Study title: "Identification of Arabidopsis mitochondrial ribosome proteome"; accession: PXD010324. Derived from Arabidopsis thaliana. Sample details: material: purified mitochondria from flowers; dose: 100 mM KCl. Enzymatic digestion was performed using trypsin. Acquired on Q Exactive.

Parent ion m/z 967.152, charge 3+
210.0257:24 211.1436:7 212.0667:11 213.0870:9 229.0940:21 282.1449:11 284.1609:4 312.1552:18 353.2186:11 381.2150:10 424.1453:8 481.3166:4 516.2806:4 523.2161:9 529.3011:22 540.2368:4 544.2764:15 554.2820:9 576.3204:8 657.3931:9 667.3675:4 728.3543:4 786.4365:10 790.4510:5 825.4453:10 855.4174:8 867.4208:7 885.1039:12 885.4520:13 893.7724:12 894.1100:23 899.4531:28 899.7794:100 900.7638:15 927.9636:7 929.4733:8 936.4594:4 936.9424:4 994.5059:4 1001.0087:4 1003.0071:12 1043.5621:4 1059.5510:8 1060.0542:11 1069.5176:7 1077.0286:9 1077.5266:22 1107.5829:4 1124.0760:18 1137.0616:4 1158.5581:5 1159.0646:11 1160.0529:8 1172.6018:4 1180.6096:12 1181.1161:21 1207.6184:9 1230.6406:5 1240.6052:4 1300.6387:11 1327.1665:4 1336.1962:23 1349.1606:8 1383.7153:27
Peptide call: NNPDVLELFNTMKPNESAVEKPLAASA (confidence 90%)
Monoisotopic mass: 2898.4433 Da; Explained intensity: 41%; Backbone bonds with an ion: 12 of 26; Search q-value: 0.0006; Neutral mass: 2898.434 Da; Stretches of unproven order: P3-V5, N10-K13, P14-N15, S17-V19, P22-A27
Marked peaks: 212.0667 is b2-NH3+, 229.0940 is b2+, 312.1552 is PDV internal, 353.2186 is PLAA internal, 424.1453 is b4-NH3+, 523.2161 is b5-NH3+, 529.3011 is y6+, 540.2368 is b5+, 554.2820 is PDVLE internal, 657.3931 is y7+, 667.3675 is PDVLEL internal, 786.4365 is y8+, 855.4174 is b15-H2O++, 929.4733 is y18++, 994.5059 is y19-NH3++, 1003.0071 is y19++, 1043.5621 is y11+, 1059.5510 is y20++, 1060.0542 is y20++ 13C, 1124.0760 is y21++, 1172.6018 is y12+, 1180.6096 is y22++, 1181.1161 is y22++ 13C, 1240.6052 is b11-NH3+, 1327.1665 is y25-H2O++, 1336.1962 is y25++, 1383.7153 is y14+